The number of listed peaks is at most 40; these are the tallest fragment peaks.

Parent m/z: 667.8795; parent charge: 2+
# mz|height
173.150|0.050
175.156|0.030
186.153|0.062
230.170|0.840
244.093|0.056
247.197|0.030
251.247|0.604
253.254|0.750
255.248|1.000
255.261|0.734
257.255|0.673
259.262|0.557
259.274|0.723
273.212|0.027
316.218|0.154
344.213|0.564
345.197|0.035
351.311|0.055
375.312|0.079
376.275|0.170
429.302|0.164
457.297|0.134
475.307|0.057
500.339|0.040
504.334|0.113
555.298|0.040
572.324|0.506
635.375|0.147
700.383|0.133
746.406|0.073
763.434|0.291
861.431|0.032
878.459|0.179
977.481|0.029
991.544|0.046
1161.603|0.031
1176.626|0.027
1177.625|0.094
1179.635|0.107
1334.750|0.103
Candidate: (+229.16)-NIN(+0.98)QMQK(+229.16)
ID confidence: 0.99
Mods: a TMT 6/10/11-plex tag on the N-terminus, deamidation on N3 and a TMT 6/10/11-plex tag on K7 | Formula: C51[13C]8H101N13[15N]2O17S | Calculated monoisotopic mass: 1333.7430 Da | Precursor mass error: +1.1 ppm | Share of listed intensity explained: 39% | Backbone bonds with an ion: 6 of 6 | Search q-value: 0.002 | Source protein: Vitellogenin (MGAL_10B083961, A0A8B6F3S5) | Protein's organism: Mytilus galloprovincialis | Neutral mass: 1333.744 Da | Order not fixed by the main ion series: none
Interpreted peaks: 376.275 = y1 | 504.334 = y2 | 635.375 = y3 | 763.434 = y4 | 878.459 = y5 | 991.544 = y6 | 344.213 = b1 | 457.297 = b2 | 572.324 = b3 | 700.383 = b4 | 746.406 = y4-NH3 | 861.431 = y5-NH3 | 555.298 = b3-NH3 | 316.218 = a1 | 429.302 = a2 | 1334.750 = precursor | 230.170 = intact tag

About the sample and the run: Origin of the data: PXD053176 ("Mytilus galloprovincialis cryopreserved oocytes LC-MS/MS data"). The origin of the sample is Mytilus galloprovincialis. The sample: material: oocytes; multiplexed conditions: seawater control, DMSO 1.5 M, ethylene glycol 1.5 M, each cryoprotectant with flash freezing or monitored slow freezing; fraction: 4. Protease for the digest: trypsin. MS used: LTQ Orbitrap Elite.